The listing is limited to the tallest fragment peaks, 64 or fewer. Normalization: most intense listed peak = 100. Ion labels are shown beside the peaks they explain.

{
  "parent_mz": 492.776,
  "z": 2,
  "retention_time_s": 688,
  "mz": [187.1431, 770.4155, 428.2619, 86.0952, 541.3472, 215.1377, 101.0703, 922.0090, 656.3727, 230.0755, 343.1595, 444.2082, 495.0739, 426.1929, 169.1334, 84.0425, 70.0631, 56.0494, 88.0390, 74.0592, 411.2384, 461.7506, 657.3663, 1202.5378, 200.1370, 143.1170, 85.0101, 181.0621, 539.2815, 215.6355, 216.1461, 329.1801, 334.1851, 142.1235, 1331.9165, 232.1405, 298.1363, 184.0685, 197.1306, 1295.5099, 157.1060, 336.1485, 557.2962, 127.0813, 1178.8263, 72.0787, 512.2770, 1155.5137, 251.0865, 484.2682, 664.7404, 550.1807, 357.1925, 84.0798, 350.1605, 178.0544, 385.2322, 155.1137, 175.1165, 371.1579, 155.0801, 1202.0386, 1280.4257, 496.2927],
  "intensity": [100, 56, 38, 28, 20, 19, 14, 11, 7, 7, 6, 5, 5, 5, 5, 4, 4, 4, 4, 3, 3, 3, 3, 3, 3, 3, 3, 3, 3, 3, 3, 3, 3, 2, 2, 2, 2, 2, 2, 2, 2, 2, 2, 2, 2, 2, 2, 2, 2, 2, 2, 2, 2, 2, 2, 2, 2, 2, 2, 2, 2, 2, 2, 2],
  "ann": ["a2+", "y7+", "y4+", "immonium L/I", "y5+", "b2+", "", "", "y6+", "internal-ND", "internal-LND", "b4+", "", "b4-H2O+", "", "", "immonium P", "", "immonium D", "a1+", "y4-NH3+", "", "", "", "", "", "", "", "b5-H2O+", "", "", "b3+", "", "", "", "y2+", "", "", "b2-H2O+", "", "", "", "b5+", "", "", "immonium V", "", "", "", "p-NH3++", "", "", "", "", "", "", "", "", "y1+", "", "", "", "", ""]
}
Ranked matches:
1) TLNDLPVGR (low)
2) TINDLPVGR (low)

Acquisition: The sample was prepared from Sus scrofa domesticus. Sample conditions: strain: Large White x Landrace crossbred sows; time: day 6 after onset of estrus or insemination; method: Agilent 6550 Q-TOF, reversed-phase C18, positive ESI, auto MS/MS. Proteins were subjected to digestion with trypsin. Ions fragmented via CID.